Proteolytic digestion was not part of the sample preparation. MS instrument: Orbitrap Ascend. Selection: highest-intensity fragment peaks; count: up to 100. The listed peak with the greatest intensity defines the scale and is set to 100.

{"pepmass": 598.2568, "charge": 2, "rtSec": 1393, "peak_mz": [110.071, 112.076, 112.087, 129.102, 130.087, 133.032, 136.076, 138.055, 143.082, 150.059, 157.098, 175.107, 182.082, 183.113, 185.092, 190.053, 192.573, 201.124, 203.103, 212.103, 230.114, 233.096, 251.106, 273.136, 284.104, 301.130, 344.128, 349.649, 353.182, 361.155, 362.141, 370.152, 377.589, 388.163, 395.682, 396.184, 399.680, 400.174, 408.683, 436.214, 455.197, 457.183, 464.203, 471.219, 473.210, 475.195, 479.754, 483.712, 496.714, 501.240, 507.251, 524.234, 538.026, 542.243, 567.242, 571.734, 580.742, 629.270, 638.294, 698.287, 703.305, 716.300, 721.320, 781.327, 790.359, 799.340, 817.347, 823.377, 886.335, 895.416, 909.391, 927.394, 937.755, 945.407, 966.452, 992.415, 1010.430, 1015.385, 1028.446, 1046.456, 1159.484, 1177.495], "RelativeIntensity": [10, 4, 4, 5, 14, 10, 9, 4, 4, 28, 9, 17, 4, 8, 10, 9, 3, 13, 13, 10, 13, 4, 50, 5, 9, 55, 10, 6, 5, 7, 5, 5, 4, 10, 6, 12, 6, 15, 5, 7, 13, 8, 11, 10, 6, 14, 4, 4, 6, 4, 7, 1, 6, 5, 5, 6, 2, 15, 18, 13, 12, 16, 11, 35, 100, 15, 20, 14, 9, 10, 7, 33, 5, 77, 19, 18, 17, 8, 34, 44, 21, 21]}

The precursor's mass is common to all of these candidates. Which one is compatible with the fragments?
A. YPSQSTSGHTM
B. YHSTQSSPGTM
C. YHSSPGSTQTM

Chosen: C (YHSSPGSTQTM).

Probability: 99%
Annotation: 150.059 is y1, 251.106 is y2, 567.242 is y5, 721.320 is y7, 301.130 is b2, 388.163 is b3, 475.195 is b4, 629.270 is b6, 716.300 is b7, 817.347 is b8, 945.407 is b9, 473.210 is b9++, 1046.456 is b10, 233.096 is y2-H2O, 361.155 is y3-H2O, 362.141 is y3-NH3, 703.305 is y7-H2O, 370.152 is b3-H2O, 457.183 is b4-H2O, 698.287 is b7-H2O, 349.649 is b7-H2O++, 799.340 is b8-H2O, 400.174 is b8-H2O++, 927.394 is b9-H2O, 464.203 is b9-H2O++, 1028.446 is b10-H2O, 273.136 is a2, 157.098 is SP-CO internal, 185.092 is SP internal, 212.103 is TQ-H2O internal, 230.114 is TQ internal, 471.219 is PGSTQ internal, 110.071 is immonium H, 136.076 is immonium Y